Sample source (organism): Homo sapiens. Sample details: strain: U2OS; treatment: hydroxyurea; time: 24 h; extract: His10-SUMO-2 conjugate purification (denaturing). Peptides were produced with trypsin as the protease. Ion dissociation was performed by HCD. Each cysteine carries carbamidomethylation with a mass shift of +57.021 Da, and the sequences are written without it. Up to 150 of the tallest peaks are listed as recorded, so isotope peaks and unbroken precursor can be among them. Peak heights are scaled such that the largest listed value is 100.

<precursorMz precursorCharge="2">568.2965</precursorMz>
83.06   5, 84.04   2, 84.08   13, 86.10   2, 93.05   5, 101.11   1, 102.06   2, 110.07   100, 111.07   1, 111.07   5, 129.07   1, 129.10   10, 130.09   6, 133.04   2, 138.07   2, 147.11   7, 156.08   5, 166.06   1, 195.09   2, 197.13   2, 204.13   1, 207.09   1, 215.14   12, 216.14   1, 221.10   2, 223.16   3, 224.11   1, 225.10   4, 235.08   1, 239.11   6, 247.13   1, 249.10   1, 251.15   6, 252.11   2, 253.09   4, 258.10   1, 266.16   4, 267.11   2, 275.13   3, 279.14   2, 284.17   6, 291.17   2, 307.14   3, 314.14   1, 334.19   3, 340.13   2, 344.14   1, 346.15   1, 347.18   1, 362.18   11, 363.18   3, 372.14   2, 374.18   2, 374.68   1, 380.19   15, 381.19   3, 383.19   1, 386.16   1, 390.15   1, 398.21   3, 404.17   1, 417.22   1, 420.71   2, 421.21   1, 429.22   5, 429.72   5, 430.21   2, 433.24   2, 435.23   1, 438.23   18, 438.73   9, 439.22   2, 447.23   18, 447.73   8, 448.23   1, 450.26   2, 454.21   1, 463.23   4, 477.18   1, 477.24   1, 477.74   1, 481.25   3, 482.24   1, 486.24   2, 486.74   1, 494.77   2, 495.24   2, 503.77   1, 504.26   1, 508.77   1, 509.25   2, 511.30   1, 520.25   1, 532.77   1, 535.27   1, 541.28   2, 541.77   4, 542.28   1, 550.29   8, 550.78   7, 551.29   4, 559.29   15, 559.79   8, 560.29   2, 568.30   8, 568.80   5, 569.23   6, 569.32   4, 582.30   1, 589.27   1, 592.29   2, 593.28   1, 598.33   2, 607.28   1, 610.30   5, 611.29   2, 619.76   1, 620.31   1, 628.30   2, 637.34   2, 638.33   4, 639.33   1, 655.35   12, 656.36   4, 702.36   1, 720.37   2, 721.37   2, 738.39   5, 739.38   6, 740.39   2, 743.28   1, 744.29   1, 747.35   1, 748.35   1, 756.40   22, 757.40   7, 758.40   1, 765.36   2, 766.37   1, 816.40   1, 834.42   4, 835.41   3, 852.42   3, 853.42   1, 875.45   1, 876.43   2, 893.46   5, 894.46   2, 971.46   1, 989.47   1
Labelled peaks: 147.11 = y(1), 284.17 = y(2), 398.21 = y(3), 511.30 = y(4), 598.33 = y(5), 655.35 = y(6), 756.40 = y(7), 893.46 = y(8), 447.23 = y(8)²⁺, 503.77 = y(9)²⁺, 380.19 = b(3), 481.25 = b(4), 852.42 = b(8), 989.47 = b(9), 495.24 = b(9)²⁺, 129.10 = y(1)-H2O, 130.09 = y(1)-NH3, 266.16 = y(2)-H2O, 637.34 = y(6)-H2O, 638.33 = y(6)-NH3, 739.38 = y(7)-NH3, 875.45 = y(8)-H2O, 876.43 = y(8)-NH3, 438.23 = y(8)-H2O²⁺, 494.77 = y(9)-H2O²⁺, 362.18 = b(3)-H2O, 463.23 = b(4)-H2O, 520.25 = b(5)-H2O, 607.28 = b(6)-H2O, 720.37 = b(7)-H2O, 834.42 = b(8)-H2O, 971.46 = b(9)-H2O, 486.24 = b(9)-H2O²⁺, 102.06 = a(1), 215.14 = a(2), 559.29 = precursor-H2O²⁺, 568.30 = precursor²⁺, 221.10 = HT-H2O internal, 223.16 = IH-CO internal, 224.11 = NH-CO internal, 239.11 = HT internal, 251.15 = IH internal, 252.11 = NH internal, 84.04 = E-H2O immonium, 84.08 = K-NH3 immonium, 86.10 = L/I immonium, 101.11 = K immonium, 110.07 = H immonium, 111.07 = H immonium isotope, 216.14 = a(2) isotope, 363.18 = b(3)-H2O isotope, 381.19 = b(3) isotope, 438.73 = y(8)-H2O²⁺ isotope, 447.73 = y(8)²⁺ isotope, 448.23 = y(8)²⁺ 2nd isotope, 482.24 = b(4) isotope, 486.74 = b(9)-H2O²⁺ isotope, 559.79 = precursor-H2O²⁺ isotope, 560.29 = precursor-H2O²⁺ 2nd isotope, 568.80 = precursor²⁺ isotope, 639.33 = y(6)-NH3 isotope, 656.36 = y(6) isotope, 740.39 = y(7)-NH3 isotope, 757.40 = y(7) isotope, 758.40 = y(7) 2nd isotope, 835.41 = b(8)-H2O isotope, 853.42 = b(8) isotope, 894.46 = y(8) isotope
Rank 1: EIHTGSLNHK
How sure: 99%
Competing matches: n/a
Mods: none; Elemental formula: C48H78N16O16; Error: +0.2 ppm; Share of listed intensity explained: 72%; Protein: Zinc finger protein 106 (ZNF106, Q9H2Y7); Protein positions: 408-417; Measured neutral mass: 1134.578 Da